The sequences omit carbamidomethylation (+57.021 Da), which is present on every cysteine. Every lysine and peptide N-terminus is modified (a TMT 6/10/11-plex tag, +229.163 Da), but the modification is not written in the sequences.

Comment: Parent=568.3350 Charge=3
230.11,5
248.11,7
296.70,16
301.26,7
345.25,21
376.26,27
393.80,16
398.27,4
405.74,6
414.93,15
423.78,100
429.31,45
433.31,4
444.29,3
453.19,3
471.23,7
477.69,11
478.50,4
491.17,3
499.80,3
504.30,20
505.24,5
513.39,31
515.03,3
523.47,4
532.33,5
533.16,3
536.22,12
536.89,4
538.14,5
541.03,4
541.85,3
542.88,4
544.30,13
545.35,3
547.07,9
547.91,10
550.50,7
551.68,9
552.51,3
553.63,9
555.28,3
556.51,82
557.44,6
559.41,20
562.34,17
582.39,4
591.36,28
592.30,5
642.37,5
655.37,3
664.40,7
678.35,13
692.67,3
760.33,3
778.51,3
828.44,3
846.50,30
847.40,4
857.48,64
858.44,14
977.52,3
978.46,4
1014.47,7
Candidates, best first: {"APPPPPAPASSQK": "99%"}
Modifications: only the fixed ones
Chemical formula: C72[13C]8H129N17[15N]2O21
Precursor mass error: +0.7 ppm
Intensity explained: 72%
Cleavages seen: 11 of 12
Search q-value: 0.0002
Protein: Ataxin-7-like protein 2 (ATXN7L2, Q5T6C5)
Protein positions: 113-125
Observed mass: 1701.983 Da
Residues the ladder does not order: none
Assigned peaks: 376.26 = y1, 504.30 = y2, 591.36 = y3, 678.35 = y4, 846.50 = y6, 423.78 = y6^2+, 1014.47 = y8, 556.51 = y9^2+, 301.26 = b1, 398.27 = b2, 345.25 = b5^2+, 393.80 = b6^2+, 857.48 = b7, 429.31 = b7^2+, 477.69 = b8^2+, 513.39 = b9^2+, 664.40 = b12^2+, 828.44 = y6-H2O, 414.93 = y6-H2O^2+, 547.91 = b10-H2O^2+ or y9-NH3^2+, 562.34 = prec-H2O^3+, 505.24 = y2 13C, 847.40 = y6 13C, 858.44 = b7 13C

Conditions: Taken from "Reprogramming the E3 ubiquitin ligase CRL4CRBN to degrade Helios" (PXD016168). The sample comes from Homo sapiens. Conditions of this sample: run type: fraction series; strain: Jurkat; material: cells; health: T-cell acute lymphoblastic leukemia cell line; time: 4 hours; tmt channels: vehicle (DMSO) x3, ALV1 1 µM, ALV2 1 µM; fraction: 5. Protein digestion was performed with trypsin. Precursors were fragmented using CID; instrument: Orbitrap Fusion Lumos. Fragment tolerance: 0.5 m/z.